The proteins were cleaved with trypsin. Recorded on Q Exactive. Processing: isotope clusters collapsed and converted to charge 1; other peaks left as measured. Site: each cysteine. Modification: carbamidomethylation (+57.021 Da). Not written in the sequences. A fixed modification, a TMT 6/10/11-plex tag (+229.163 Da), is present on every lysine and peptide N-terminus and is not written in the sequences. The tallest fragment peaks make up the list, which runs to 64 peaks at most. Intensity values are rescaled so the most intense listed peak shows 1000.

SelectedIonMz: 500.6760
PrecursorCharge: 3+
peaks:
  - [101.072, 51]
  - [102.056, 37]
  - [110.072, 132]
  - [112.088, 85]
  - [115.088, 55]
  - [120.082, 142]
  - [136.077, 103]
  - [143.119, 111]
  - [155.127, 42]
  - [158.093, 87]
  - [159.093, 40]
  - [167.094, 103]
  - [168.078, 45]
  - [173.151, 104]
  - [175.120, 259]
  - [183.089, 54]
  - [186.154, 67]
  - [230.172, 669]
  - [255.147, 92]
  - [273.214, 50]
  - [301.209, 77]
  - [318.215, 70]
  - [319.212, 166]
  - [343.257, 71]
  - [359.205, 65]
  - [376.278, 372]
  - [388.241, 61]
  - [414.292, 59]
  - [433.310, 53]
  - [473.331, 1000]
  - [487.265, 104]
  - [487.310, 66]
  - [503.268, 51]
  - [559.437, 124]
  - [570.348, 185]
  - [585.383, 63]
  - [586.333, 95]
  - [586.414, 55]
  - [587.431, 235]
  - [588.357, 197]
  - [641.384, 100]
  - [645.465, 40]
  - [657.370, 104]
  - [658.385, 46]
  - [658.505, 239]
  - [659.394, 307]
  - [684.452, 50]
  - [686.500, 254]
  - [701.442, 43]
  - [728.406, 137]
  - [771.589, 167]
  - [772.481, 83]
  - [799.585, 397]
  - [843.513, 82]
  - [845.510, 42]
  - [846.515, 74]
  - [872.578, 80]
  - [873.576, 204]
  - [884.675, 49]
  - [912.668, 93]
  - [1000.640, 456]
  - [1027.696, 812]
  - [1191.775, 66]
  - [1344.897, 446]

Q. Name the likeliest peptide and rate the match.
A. KVLIDPK [0.99]

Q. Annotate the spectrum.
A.
376.278  y1
473.331  y2
588.357  y3
701.442  y4
587.431  b1
686.500  b2
799.585  b3
912.668  b4
1027.696  b5
570.348  y3-H2O
559.437  a1
658.505  a2
771.589  a3
884.675  a4
230.172  cleaved tag

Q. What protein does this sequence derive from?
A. D-beta-D-heptose 7-phophosphate kinase (hldA, Q0KDH1), residues 176 to 182.

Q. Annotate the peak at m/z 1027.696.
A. The ion b5 accounts for m/z 1027.696: the first 5 residues (KVLID), charge 1+.

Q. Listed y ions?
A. y1, y2, y3 and y4.

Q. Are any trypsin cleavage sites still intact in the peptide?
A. 1, C-terminal to K1.